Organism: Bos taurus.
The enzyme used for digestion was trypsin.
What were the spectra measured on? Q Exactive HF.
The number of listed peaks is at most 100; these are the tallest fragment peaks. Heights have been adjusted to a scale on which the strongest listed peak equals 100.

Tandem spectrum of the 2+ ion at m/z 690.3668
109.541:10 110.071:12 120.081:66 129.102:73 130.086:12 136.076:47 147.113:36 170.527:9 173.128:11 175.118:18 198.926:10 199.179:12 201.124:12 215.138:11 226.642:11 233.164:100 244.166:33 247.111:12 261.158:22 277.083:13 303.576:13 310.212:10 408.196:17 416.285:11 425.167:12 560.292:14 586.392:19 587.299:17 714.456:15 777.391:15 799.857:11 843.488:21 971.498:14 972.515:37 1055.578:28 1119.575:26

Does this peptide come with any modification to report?
Yes. Modification list: oxidation on M3.

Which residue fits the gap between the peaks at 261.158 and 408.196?
Between the peaks lies a gap of 147.038, matching methionine (M) with oxidation, for which the residue mass is 147.035.

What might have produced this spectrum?
  FIM(ox)EEQGLGLVK	almost certain

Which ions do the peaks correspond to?
120.081  Imm-F
129.102  y1-H2O
130.086  y1-NH3
147.113  y1
233.164  a2
261.158  b2
277.083  internal M(ox)E
408.196  b3
416.285  y4
560.292  y10²⁺
586.392  y6
714.456  y7
843.488  y8
1055.578  y10-CH4SO
1119.575  y10

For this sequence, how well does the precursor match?
m/z calculated: 690.3656. Resulting error: +1.7 ppm.

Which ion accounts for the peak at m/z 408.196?
m/z 408.196 is identified as b3, representing the first 3 residues (FIM), charge 1+.